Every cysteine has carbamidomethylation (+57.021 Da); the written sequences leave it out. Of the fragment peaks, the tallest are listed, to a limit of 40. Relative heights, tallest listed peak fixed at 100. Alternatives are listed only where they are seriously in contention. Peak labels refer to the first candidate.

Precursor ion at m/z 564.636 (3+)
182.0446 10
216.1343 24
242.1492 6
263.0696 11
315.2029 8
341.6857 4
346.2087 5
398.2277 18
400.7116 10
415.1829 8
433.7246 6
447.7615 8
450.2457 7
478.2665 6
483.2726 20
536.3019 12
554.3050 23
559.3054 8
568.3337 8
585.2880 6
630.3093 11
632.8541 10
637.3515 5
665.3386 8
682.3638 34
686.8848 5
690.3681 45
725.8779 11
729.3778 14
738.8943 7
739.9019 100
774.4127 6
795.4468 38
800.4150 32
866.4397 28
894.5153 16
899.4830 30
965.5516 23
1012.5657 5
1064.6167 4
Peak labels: no assignments
Match: no reliable match

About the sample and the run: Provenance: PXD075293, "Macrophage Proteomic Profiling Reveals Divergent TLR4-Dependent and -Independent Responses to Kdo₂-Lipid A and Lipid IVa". The sample was taken from Mus musculus. Sample conditions: strain: immortalized bone-marrow-derived macrophages (iBMDM); material: cells; genotype: wild type; treatment: Pam3CSK4 priming then transfected Kdo2-lipid A (double stimulation); time: 6 h priming then 24 h transfection. The proteins had been digested by trypsin. Spectra were acquired by HCD fragmentation; the instrument was LTQ Orbitrap Elite.